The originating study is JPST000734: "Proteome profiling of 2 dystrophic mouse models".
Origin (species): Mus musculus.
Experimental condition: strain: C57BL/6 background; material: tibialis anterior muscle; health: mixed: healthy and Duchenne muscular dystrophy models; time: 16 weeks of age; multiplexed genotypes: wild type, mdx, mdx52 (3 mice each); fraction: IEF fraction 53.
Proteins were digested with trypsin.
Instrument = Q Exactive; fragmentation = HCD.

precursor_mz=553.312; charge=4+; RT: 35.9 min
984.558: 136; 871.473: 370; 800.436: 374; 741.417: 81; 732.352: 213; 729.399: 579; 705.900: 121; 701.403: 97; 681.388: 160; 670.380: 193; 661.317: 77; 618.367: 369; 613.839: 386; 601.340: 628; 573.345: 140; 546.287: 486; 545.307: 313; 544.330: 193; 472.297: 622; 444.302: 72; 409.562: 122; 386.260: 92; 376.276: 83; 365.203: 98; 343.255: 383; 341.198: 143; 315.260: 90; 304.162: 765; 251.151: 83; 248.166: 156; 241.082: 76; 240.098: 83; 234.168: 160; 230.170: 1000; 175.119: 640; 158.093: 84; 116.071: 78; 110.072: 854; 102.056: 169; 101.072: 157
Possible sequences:
1. (+229.16)-LEEQAALHK(+229.16)ADIEER	almost certain, 99%
Modifications: a TMT 6/10/11-plex tag on the N-terminus and a TMT 6/10/11-plex tag on K9; Elemental formula: C90[13C]8H162N24[15N]2O31; Matched intensity: 88%; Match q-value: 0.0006; Measured neutral mass: 2209.219 Da; Order not shown by the fragments: I12-E13
Peak labels: 230.170 = whole tag | 110.072 = immonium H | 304.162 = y2 | 175.119 = y1 | 601.340 = b3 | 472.297 = b2 | 729.399 = b4 | 546.287 = y4 | 613.839 = y8 2+ | 343.255 = b1 | 800.436 = b5 | 871.473 = b6 | 545.307 = y7 2+ | 732.352 = y6 | 670.380 = y9 2+ | 544.330 = int K(+229.16)AD | 102.056 = immonium E | 681.388 = int HK(+229.16)AD | 101.072 = immonium Q | 573.345 = a3 | 984.558 = b7 | 409.562 = y8 3+ | 705.900 = y10 2+ | 701.403 = a4 | 315.260 = a1 | 158.093 = y1-NH3 | 251.151 = int LH | 741.417 = y11 2+ | 661.317 = y5 | 444.302 = a2